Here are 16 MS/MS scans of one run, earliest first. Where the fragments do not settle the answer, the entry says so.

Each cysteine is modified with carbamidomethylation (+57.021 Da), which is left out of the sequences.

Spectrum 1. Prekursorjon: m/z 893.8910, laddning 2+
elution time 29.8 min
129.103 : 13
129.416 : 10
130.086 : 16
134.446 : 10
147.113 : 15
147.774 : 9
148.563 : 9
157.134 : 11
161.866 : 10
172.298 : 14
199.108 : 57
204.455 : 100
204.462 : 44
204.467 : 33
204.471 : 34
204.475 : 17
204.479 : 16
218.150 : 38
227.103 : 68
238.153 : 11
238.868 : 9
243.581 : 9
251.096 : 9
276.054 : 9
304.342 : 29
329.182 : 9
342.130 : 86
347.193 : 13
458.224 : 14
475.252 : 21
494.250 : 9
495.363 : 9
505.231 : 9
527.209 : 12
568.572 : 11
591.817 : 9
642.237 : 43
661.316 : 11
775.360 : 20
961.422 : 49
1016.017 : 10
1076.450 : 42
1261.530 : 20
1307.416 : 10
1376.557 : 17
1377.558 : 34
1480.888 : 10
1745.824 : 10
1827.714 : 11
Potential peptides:
  LAPEDGQDGENADQEAK (99%)
Elemental formula: C71H111N21O33 | Calculated monoisotopic mass: 1785.7653 Da | Bond coverage: 10 of 16 | Measured neutral mass: 1785.767 Da
Assignments: y_1-H2O (129.103) | y_1-NH3 (130.086) | y_1 (147.113) | a_2 (157.134) | y_2 (218.150) | y_3-H2O (329.182) | internal PED (342.130) | y_3 (347.193) | y_4-NH3 (458.224) | y_4 (475.252) | internal PEDGQ (527.209) | internal PEDGQD (642.237) | y_6 (661.316) | y_7 (775.360) | y_9 (961.422) | y_10 (1076.450) | y_12 (1261.530) | y_13 (1376.557)

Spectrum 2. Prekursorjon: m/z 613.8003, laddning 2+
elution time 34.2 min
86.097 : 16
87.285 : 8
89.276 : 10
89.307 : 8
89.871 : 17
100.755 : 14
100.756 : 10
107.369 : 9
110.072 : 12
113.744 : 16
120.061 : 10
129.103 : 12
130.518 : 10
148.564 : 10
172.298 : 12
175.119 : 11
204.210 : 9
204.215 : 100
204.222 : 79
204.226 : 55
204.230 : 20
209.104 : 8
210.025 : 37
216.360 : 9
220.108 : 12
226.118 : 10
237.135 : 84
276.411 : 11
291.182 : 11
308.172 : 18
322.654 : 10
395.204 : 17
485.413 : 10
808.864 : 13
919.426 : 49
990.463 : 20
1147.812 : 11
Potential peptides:
  VHAPNPTDGYR (90%)
Elemental formula: C53H79N17O17 | Calculated monoisotopic mass: 1225.5840 Da | Bond coverage: 4 of 10 | Measured neutral mass: 1225.586 Da
Assignments: imm(H) (110.072) | y_1 (175.119) | b_2 (237.135) | b_3 (308.172) | y_3 (395.204) | y_8 (919.426) | y_9 (990.463)

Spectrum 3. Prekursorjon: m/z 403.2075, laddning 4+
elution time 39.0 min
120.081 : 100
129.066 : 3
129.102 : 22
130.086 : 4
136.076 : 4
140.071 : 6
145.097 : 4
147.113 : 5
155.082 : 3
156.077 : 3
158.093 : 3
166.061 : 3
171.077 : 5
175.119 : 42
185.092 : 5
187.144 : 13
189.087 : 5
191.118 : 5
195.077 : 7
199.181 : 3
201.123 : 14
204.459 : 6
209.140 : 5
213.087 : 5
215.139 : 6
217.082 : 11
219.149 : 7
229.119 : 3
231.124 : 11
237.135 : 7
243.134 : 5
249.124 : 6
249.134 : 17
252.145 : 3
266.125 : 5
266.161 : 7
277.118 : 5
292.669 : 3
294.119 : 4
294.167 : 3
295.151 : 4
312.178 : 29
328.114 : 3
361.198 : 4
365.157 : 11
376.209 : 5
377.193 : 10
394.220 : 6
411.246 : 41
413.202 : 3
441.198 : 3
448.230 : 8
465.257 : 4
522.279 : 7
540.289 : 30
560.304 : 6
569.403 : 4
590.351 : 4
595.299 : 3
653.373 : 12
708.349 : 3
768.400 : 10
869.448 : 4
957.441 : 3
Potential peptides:
  KHQAFETDLEVHR (99%)
Elemental formula: C70H108N22O22 | Calculated monoisotopic mass: 1608.8009 Da | Bond coverage: 10 of 12 | Measured neutral mass: 1608.801 Da
Assignments: imm(F) (120.081) | y_1-NH3 (158.093) | y_1 (175.119) | internal TD-CO (189.087) | internal DL-CO (201.123) | internal VH-CO (209.140) | internal LE-CO (215.139) | internal TD (217.082) | internal DL (229.119) | internal VH (237.135) | internal LE (243.134) | internal FE-CO (249.124) | b_2-NH3 (249.134) | internal HQ (266.125) | b_2 (266.161) | internal FE (277.118) | y_2-H2O (294.167) | y_2-NH3 (295.151) | y_2 (312.178) | b_3-H2O (376.209) | b_3-NH3 (377.193) | b_3 (394.220) | y_3 (411.246) | b_7-NH3++ (413.202) | b_4-NH3 (448.230) | b_4 (465.257) | y_4-H2O (522.279) | y_4 (540.289) | b_5-NH3 (595.299) | y_5 (653.373) | y_6 (768.400) | y_7 (869.448) | b_8 (957.441)

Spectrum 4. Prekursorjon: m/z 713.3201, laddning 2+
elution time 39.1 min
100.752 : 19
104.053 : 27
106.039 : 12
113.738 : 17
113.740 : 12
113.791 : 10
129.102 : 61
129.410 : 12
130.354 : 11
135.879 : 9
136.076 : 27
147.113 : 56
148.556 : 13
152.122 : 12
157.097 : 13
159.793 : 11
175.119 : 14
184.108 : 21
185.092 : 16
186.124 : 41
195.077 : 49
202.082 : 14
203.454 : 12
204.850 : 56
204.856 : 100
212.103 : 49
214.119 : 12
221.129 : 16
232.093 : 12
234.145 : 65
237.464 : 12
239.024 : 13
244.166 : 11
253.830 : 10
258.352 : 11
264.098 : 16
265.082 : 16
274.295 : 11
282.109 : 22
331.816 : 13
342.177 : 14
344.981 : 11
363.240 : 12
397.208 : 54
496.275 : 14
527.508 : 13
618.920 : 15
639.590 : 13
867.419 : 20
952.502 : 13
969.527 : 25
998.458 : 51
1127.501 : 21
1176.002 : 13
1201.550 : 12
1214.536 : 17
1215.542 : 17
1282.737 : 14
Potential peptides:
  NPSEMENQVYSK (99%)
Elemental formula: C59H92N16O23S | Calculated monoisotopic mass: 1424.6242 Da | Bond coverage: 8 of 11 | Measured neutral mass: 1424.626 Da
Assignments: imm(M) (104.053) | y_1-H2O (129.102) | imm(Y) (136.076) | y_1 (147.113) | a_2 (184.108) | b_2-NH3 (195.077) | b_2 (212.103) | y_2 (234.145) | b_3-NH3 (282.109) | internal NQV (342.177) | y_3 (397.208) | y_4 (496.275) | y_7 (867.419) | y_8 (998.458) | y_9 (1127.501) | y_10 (1214.536) | y_10 isotope (1215.542)

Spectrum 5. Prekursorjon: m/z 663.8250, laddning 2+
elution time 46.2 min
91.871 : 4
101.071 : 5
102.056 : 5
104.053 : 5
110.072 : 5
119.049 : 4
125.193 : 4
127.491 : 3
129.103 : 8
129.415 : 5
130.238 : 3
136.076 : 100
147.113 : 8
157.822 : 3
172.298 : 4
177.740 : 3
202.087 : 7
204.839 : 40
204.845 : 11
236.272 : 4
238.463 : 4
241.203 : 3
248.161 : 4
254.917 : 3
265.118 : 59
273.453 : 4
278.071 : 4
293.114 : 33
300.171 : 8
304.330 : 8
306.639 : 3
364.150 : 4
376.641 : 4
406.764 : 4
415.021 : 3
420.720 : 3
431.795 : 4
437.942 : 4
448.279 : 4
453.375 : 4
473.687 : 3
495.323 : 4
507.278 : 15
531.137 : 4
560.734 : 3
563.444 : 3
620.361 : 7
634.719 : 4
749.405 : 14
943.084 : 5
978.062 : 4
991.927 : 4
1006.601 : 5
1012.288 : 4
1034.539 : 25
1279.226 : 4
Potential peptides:
  YEADVEITGTTK (99%)
Elemental formula: C57H91N13O23 | Calculated monoisotopic mass: 1325.6351 Da | Bond coverage: 7 of 11 | Measured neutral mass: 1325.635 Da
Assignments: imm(E) (102.056) | y_1-H2O (129.103) | imm(Y) (136.076) | y_1 (147.113) | y_2 (248.161) | a_2 (265.118) | b_2 (293.114) | b_3 (364.150) | y_5 (507.278) | y_6 (620.361) | y_7 (749.405) | y_10 (1034.539)

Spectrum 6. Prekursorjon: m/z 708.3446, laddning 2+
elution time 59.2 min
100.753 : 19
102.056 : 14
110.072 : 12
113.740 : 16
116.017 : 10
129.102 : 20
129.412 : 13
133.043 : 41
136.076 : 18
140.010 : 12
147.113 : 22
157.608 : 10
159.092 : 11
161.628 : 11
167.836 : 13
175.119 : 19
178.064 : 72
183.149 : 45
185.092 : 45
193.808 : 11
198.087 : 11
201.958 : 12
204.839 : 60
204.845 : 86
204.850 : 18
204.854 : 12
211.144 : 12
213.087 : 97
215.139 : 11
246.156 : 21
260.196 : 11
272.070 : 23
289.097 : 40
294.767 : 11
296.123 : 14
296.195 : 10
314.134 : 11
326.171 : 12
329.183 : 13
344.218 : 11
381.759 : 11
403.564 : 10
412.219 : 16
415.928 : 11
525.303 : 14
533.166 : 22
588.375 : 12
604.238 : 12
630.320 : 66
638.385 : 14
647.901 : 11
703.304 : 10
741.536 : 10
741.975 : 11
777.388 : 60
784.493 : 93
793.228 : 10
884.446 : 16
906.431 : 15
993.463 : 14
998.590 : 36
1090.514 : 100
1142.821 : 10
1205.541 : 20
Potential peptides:
  LPDPSEFGTPEAR (99%)
Elemental formula: C62H94N16O22 | Calculated monoisotopic mass: 1414.6729 Da | Bond coverage: 8 of 12 | Measured neutral mass: 1414.675 Da
Assignments: imm(E) (102.056) | y_1 (175.119) | a_2 (183.149) | b_2 (211.144) | y_2 (246.156) | internal PSE-H2O (296.123) | internal PSE (314.134) | b_3 (326.171) | y_6 (630.320) | y_7 (777.388) | y_8 (906.431) | y_9 (993.463) | y_10 (1090.514) | y_11 (1205.541)
Probable co-eluting peptide: CQEDVPVSQIIK (2+), giving y_1 (147.113) | y_2 (260.196) | b_2 (289.097) | b_4 (533.166) | y_5 (588.375) | y_7 (784.493) | y_9 (998.590)

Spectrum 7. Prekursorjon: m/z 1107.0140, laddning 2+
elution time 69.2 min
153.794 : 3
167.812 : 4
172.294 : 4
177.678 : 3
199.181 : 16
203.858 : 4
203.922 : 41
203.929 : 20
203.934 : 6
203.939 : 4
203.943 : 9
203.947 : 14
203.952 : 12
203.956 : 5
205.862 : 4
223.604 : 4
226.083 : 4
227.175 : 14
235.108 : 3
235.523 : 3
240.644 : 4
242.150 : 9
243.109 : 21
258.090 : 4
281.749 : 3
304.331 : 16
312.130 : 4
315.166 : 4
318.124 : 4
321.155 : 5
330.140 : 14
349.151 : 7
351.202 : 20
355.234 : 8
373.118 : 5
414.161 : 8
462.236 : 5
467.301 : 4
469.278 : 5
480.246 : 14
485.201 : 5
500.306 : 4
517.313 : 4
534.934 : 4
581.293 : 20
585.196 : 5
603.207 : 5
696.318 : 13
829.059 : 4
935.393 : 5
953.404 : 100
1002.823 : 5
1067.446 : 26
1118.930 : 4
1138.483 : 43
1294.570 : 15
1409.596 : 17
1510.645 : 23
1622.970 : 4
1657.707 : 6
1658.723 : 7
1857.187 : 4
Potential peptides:
  ILQNSFTDGVANPCDTEGFK (99%)
Elemental formula: C95H145N25O34S | Calculated monoisotopic mass: 2212.0106 Da | Bond coverage: 14 of 19 | Measured neutral mass: 2212.013 Da
Assignments: a_2 (199.181) | b_2 (227.175) | internal SF (235.108) | internal LQ (242.150) | internal QN (243.109) | internal PC (258.090) | internal QNS-H2O (312.130) | internal QNS (330.140) | internal NSF (349.151) | y_3 (351.202) | b_3 (355.234) | internal PCD (373.118) | y_4-H2O (462.236) | b_4 (469.278) | y_4 (480.246) | y_5 (581.293) | internal PCDTE (603.207) | y_6 (696.318) | y_8-H2O (935.393) | y_8 (953.404) | y_9 (1067.446) | y_10 (1138.483) | y_12 (1294.570) | y_13 (1409.596) | y_14 (1510.645) | y_15 (1657.707) | y_15 isotope (1658.723)

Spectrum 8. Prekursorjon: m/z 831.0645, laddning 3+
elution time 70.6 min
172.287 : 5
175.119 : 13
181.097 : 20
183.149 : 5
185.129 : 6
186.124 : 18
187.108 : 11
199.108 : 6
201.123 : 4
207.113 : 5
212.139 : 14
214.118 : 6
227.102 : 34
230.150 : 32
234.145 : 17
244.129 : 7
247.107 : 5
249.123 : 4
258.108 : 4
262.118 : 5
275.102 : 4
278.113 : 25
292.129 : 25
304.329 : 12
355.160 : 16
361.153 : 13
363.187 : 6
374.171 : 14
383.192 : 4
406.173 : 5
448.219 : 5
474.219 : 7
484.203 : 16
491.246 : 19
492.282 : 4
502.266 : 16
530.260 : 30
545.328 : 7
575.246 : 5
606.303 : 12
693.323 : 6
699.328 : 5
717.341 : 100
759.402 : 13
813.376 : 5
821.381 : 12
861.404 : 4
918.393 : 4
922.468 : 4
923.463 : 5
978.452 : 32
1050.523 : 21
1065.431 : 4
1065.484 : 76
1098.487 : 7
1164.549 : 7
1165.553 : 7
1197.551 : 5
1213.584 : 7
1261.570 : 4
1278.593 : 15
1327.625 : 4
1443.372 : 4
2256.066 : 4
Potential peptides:
  TKPEFGVYQYNVSFNPEQESK (99%)
Elemental formula: C113H163N27O37 | Calculated monoisotopic mass: 2490.1703 Da | Bond coverage: 12 of 20 | Measured neutral mass: 2490.172 Da
Assignments: internal NV-CO (186.124) | internal VS (187.108) | internal PE-CO (199.108) | b_2-H2O (212.139) | internal NV (214.118) | internal PE (227.102) | b_2 (230.150) | y_2 (234.145) | internal EQ (258.108) | internal FN (262.118) | internal YN (278.113) | internal YQ (292.129) | internal PEQ (355.160) | y_3 (363.187) | internal PEF (374.171) | internal QYN (406.173) | internal GVYQ (448.219) | y_4-NH3 (474.219) | internal PEQE (484.203) | y_4 (491.246) | internal KPEF (502.266) | internal PEFGV (530.260) | internal PEFGVY (693.323) | y_6-H2O (699.328) | y_6 (717.341) | b_7 (759.402) | y_7-H2O (813.376) | b_8 (922.468) | b_8 isotope (923.463) | y_8 (978.452) | b_9 (1050.523) | y_9 (1065.484) | y_10 (1164.549) | y_10 isotope (1165.553) | b_10 (1213.584) | y_11-NH3 (1261.570) | y_11 (1278.593) | b_11 (1327.625)

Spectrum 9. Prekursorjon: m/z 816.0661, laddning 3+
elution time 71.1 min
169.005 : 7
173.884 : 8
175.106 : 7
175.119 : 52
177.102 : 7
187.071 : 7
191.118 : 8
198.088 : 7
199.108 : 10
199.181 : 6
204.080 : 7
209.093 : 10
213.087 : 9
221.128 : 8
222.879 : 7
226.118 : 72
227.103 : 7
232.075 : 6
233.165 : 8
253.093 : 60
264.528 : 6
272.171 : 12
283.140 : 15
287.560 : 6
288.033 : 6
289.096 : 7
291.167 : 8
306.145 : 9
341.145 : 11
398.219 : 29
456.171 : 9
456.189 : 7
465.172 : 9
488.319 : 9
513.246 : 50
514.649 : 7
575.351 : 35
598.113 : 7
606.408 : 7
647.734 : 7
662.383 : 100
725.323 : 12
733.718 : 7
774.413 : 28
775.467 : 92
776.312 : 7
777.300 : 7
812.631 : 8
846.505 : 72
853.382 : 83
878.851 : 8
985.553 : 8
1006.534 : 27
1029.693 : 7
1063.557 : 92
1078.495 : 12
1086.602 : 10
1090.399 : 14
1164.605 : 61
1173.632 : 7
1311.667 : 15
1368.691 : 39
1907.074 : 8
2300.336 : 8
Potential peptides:
  FLHDPDQPQGFTGCALSSTIVR (99%)
Elemental formula: C107H164N30O34S | Calculated monoisotopic mass: 2445.1747 Da | Bond coverage: 15 of 21 | Measured neutral mass: 2445.176 Da
Assignments: y_1 (175.119) | internal CA-CO (204.080) | internal DP (213.087) | internal QP (226.118) | internal CA (232.075) | a_2 (233.165) | internal HD (253.093) | internal PQG (283.140) | internal GCA (289.096) | internal GFT (306.145) | internal PDQ (341.145) | b_3 (398.219) | internal DPDQ (456.171) | internal HDPD (465.172) | y_4 (488.319) | b_4 (513.246) | y_5 (575.351) | y_6 (662.383) | b_6 (725.323) | y_7 (775.467) | y_8 (846.505) | b_7 (853.382) | y_9 (1006.534) | y_10 (1063.557) | b_9 (1078.495) | y_11 (1164.605) | y_12 (1311.667) | y_13 (1368.691)

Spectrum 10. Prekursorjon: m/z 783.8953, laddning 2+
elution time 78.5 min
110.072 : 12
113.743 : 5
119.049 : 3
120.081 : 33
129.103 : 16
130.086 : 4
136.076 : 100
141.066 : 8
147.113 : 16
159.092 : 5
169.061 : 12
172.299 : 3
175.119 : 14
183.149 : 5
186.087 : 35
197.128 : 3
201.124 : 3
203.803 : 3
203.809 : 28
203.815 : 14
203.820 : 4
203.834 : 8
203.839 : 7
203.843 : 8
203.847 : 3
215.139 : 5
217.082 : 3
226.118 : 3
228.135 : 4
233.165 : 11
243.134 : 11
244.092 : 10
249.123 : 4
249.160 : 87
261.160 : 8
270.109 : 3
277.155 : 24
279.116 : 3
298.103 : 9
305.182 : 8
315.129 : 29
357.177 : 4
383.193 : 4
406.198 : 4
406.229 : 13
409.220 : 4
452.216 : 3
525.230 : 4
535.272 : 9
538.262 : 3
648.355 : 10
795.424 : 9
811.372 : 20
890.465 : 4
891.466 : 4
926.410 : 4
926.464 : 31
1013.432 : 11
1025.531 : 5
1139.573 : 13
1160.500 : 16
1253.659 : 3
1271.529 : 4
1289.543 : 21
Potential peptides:
  ANELNVMFIETSAK (99%)
Elemental formula: C68H111N17O23S | Calculated monoisotopic mass: 1565.7759 Da | Bond coverage: 11 of 13 | Measured neutral mass: 1565.776 Da
Assignments: imm(F) (120.081) | y_1-H2O (129.103) | y_1-NH3 (130.086) | y_1 (147.113) | b_2-NH3 (169.061) | b_2 (186.087) | y_2-NH3 (201.124) | b_3-NH3 (298.103) | y_3 (305.182) | b_3 (315.129) | internal NEL (357.177) | y_4 (406.229) | b_5-NH3 (525.230) | y_5 (535.272) | y_6 (648.355) | y_7 (795.424) | y_8 (926.464) | y_9 (1025.531) | y_10 (1139.573)

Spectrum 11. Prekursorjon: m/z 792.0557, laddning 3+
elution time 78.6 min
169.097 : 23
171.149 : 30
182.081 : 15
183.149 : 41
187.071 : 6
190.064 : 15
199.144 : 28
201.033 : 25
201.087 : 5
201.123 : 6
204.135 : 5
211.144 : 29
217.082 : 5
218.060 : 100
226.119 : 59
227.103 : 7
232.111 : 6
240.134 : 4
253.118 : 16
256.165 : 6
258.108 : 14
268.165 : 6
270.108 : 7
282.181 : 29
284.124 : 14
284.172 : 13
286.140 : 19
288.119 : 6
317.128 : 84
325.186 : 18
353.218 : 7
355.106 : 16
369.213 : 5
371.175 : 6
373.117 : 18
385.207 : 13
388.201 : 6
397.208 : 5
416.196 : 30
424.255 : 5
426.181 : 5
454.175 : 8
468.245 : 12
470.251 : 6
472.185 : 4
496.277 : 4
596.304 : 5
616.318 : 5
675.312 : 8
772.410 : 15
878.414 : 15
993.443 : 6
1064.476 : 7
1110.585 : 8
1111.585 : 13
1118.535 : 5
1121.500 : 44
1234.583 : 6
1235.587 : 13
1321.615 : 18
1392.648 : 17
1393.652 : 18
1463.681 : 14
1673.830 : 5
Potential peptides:
  GCVVVGEPIAASLGADGTSYWHK (99%)
Elemental formula: C105H160N28O33S | Calculated monoisotopic mass: 2373.1423 Da | Bond coverage: 14 of 22 | Measured neutral mass: 2373.145 Da
Assignments: a_2 (190.064) | b_2 (218.060) | internal VVG (256.165) | internal PIA (282.181) | internal GEP (284.124) | y_2 (284.172) | internal VGE (286.140) | b_3 (317.128) | internal PIAA (353.218) | internal VVGE (385.207) | a_4 (388.201) | internal GEPI (397.208) | b_4 (416.196) | y_3 (470.251) | y_7 (878.414) | y_8 (993.443) | y_9 (1064.476) | y_10 (1121.500) | y_11 (1234.583) | y_12 (1321.615) | y_13 (1392.648) | y_13 isotope (1393.652) | y_14 (1463.681) | y_16 (1673.830)

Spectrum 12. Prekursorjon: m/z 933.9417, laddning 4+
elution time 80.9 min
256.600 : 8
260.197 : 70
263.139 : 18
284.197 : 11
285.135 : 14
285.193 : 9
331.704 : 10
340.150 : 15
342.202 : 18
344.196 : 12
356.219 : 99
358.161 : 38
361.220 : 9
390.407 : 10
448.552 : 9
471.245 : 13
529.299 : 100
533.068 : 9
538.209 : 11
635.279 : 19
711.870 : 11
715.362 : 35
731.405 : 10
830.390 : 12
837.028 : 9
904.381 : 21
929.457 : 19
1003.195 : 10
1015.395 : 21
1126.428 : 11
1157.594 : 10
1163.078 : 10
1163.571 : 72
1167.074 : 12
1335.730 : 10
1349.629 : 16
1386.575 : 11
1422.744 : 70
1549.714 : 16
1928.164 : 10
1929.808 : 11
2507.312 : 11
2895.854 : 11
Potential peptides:
  LLEVEIEPGMHDGQEYPFVAEGEPHVDGEPGDLK (90%)
Elemental formula: C165H246N40O57S | Calculated monoisotopic mass: 3731.7301 Da | Bond coverage: 9 of 33 | Measured neutral mass: 3731.738 Da
Assignments: y_2 (260.197) | internal EVE-H2O (340.150) | internal LEV (342.202) | internal PFV (344.196) | b_3 (356.219) | internal EVE (358.161) | internal LEVE (471.245) | y_5 (529.299) | internal PGMHD (538.209) | internal PHVDGE (635.279) | y_7 (715.362) | y_8 (830.390) | y_9 (929.457) | y_11 (1163.571) | y_13 (1349.629) | y_15 (1549.714)

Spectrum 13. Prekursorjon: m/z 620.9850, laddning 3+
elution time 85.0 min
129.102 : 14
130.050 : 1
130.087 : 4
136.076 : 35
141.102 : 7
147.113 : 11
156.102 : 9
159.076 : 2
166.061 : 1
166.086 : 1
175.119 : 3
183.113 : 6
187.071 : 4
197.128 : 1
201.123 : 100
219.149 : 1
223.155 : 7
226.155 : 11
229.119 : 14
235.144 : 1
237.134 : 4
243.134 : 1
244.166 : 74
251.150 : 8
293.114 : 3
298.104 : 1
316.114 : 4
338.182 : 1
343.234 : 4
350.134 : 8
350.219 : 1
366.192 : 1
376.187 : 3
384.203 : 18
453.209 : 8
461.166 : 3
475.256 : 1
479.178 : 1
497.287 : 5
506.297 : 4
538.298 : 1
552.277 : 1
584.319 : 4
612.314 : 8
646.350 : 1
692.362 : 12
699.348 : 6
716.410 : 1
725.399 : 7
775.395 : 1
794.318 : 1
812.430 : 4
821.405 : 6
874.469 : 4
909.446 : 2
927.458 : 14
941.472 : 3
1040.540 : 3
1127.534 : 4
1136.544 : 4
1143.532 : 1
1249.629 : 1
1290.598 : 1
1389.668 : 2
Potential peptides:
  DIFVHISDIEGEYVPK (99%)
Elemental formula: C86H129N19O27 | Calculated monoisotopic mass: 1859.9305 Da | Bond coverage: 13 of 15 | Measured neutral mass: 1859.933 Da
Assignments: y_1-H2O (129.102) | y_1-NH3 (130.087) | imm(Y) (136.076) | y_1 (147.113) | internal EG-CO (159.076) | internal EG (187.071) | internal VP (197.128) | a_2 (201.123) | internal HI-CO (223.155) | y_2-H2O (226.155) | b_2 (229.119) | internal VH (237.134) | internal IE (243.134) | y_2 (244.166) | internal HI (251.150) | internal EY (293.114) | internal EGE-H2O (298.104) | internal EGE (316.114) | internal HIS (338.182) | y_3 (343.234) | internal GEY (350.134) | internal VHI (350.219) | b_3 (376.187) | internal FVH (384.203) | internal HISD (453.209) | b_4 (475.256) | internal EGEY (479.178) | internal IFVH (497.287) | y_4 (506.297) | a_5 (584.319) | b_5 (612.314) | y_6 (692.362) | b_6 (725.399) | b_7 (812.430) | y_7 (821.405) | b_8-H2O (909.446) | b_8 (927.458) | b_9 (1040.540) | y_10 (1136.544) | y_11 (1249.629)

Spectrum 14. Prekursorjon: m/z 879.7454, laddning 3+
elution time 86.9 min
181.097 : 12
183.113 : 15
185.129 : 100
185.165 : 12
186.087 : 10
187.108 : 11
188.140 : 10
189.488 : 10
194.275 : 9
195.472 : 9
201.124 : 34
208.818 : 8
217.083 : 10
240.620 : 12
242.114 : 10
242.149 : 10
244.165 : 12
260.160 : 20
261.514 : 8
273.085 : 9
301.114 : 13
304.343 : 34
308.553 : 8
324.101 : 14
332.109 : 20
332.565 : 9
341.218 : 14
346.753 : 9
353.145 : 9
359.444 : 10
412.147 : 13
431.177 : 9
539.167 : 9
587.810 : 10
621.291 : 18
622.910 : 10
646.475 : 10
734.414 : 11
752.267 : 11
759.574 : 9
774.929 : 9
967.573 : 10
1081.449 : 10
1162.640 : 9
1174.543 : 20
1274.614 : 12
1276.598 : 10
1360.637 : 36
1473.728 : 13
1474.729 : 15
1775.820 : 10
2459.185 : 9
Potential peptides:
  ALLDYCQDNALSVDTSHIMDEVK (60%)
  something unlisted (40%)
Measured neutral mass: 2636.214 Da
Assignments: b_2 (185.129) | internal DNA (301.114) | y_5 (621.291) | y_10 (1174.543) | y_12 (1360.637) | y_13 (1473.728) | y_13 isotope (1474.729)

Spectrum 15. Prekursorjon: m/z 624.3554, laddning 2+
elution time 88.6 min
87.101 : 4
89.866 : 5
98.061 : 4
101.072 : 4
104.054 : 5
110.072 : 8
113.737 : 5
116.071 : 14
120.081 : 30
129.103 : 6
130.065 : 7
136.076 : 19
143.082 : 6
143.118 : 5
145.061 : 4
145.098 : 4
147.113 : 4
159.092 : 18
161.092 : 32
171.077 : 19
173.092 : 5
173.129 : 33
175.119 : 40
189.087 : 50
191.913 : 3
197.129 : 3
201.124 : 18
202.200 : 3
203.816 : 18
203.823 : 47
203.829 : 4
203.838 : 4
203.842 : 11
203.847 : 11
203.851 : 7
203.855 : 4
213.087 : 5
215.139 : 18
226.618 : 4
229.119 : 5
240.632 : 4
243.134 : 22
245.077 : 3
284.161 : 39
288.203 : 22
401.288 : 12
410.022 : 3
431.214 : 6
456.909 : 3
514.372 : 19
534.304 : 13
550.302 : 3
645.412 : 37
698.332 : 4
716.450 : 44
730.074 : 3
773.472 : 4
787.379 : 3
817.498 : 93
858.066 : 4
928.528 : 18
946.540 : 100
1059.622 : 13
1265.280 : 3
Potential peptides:
  TSIETAMLLLR (99%)
Elemental formula: C54H98N14O17S | Calculated monoisotopic mass: 1246.6955 Da | Bond coverage: 9 of 10 | Measured neutral mass: 1246.696 Da
Assignments: imm(M) (104.054) | internal TA-CO (145.098) | a_2 (161.092) | b_2-H2O (171.077) | internal TA (173.092) | internal SI-CO (173.129) | y_1 (175.119) | b_2 (189.087) | internal SI (201.124) | internal IE-CO (215.139) | internal IE (243.134) | b_3-H2O (284.161) | y_2 (288.203) | y_3 (401.288) | b_4 (431.214) | y_4 (514.372) | y_5 (645.412) | y_6 (716.450) | y_7 (817.498) | y_8-H2O (928.528) | y_8 (946.540) | y_9 (1059.622)

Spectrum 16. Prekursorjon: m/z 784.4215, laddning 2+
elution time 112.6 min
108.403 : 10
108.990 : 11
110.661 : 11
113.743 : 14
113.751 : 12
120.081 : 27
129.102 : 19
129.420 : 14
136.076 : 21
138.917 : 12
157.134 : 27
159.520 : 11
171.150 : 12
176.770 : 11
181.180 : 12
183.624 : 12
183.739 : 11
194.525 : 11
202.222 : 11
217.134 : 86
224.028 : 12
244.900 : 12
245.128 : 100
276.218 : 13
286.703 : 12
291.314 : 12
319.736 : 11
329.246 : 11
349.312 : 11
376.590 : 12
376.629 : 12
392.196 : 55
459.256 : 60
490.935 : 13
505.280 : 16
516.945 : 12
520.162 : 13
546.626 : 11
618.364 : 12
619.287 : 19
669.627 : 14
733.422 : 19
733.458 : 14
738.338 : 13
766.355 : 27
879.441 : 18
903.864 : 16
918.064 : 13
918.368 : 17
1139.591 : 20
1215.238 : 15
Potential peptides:
  ALPFFLLFCPQSK (90%)
Elemental formula: C77H114N16O17S | Calculated monoisotopic mass: 1566.8269 Da | Bond coverage: 5 of 12 | Measured neutral mass: 1566.828 Da
Assignments: imm(F) (120.081) | y_1-H2O (129.102) | a_2 (157.134) | internal PFF (392.196) | y_4 (459.256) | internal LPFF (505.280) | internal PFFLL (618.364) | y_5 (619.287) | y_6 (766.355) | y_7 (879.441) | y_9 (1139.591)

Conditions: enzyme=trypsin. These spectra were measured on Q Exactive.